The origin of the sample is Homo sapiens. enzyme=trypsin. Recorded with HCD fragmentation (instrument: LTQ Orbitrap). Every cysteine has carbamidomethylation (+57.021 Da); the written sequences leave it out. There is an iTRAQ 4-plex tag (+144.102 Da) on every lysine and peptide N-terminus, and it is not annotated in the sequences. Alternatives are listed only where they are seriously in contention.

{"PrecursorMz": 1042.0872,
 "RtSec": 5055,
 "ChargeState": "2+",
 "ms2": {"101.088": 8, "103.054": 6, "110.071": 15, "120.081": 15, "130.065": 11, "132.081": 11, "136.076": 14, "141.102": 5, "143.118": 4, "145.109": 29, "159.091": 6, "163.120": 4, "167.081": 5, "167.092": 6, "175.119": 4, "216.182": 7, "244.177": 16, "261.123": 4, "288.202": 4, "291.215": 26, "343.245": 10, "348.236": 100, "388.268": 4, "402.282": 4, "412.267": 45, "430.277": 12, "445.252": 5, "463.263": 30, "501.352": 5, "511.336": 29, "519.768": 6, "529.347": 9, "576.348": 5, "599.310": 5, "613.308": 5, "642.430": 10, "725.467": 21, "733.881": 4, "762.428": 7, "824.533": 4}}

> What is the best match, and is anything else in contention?
VVSVLTVVHQDWLN(deam)GK (prob. 99%)

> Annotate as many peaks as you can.
110.07,imm H
145.11,intact tag
159.09,imm W
216.18,a1
244.18,b1
291.22,y1
343.25,b2
348.24,y2
402.28,a3
412.27,b3-H2O
430.28,b3
445.25,y3-H2O
463.26,y3
501.35,a4
511.34,b4-H2O
529.35,b4
576.35,y4
642.43,b5
725.47,b6-H2O
762.43,y5
824.53,b7-H2O

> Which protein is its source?
Immunoglobulin heavy constant gamma 2 (IGHG2, P01859), residues 181 to 196.

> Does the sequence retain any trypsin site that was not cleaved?
The peptide contains none.

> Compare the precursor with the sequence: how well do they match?
m/z (calc) = 1042.0931; error = -5.7 ppm.